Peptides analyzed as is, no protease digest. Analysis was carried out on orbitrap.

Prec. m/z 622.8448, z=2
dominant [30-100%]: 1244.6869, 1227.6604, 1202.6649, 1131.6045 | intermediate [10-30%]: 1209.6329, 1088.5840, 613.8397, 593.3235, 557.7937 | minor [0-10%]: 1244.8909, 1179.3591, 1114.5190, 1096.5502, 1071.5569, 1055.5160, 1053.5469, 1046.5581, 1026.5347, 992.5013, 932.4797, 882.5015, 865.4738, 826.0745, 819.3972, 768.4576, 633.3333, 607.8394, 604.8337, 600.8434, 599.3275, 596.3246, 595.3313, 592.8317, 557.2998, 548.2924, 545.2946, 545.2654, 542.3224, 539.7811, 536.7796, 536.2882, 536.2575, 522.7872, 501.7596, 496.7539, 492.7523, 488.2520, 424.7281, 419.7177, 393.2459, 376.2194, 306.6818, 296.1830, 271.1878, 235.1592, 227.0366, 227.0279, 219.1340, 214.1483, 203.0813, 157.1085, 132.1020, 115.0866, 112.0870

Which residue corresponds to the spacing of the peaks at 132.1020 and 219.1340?
It works out to 87.0320, which fits serine (S) (residue mass 87.0320).

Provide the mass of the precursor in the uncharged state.
Multiplying (m/z − 1.00728) by 2 gives a neutral mass of 1243.675 Da.

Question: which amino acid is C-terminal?
Leucine or isoleucine (L/I)

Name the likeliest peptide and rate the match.
- RRLGERNGSSL	secure, 99%

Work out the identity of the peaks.
132.10 (y(1)) | 219.13 (y(2)) | 633.33 (y(6)) | 819.40 (y(8)) | 932.48 (y(9)) | 1088.58 (y(10)) | 306.68 (b(5)++) | 768.46 (b(6)) | 882.50 (b(7)) | 557.30 (b(10)++) | 1071.56 (y(10)-NH3) | 536.29 (y(10)-NH3++) | 296.18 (b(2)-NH3) | 595.33 (b(5)-NH3) | 376.22 (b(6)-NH3++) | 865.47 (b(7)-NH3) | 1096.55 (b(10)-NH3) | 548.29 (b(10)-H2O++) | 613.84 (precursor-H2O++) | 1244.69 (precursor) | 112.09 (Imm-R-NH3)

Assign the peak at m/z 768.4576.
What appears at m/z 768.4576 is b(6), namely the first 6 residues (RRLGER), charge 1+.

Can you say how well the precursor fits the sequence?
From the calculated m/z, 622.8445, an error of +0.4 ppm follows.

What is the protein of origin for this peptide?
Histone H1.10 (H1-10, Q92522), residues 57 to 67.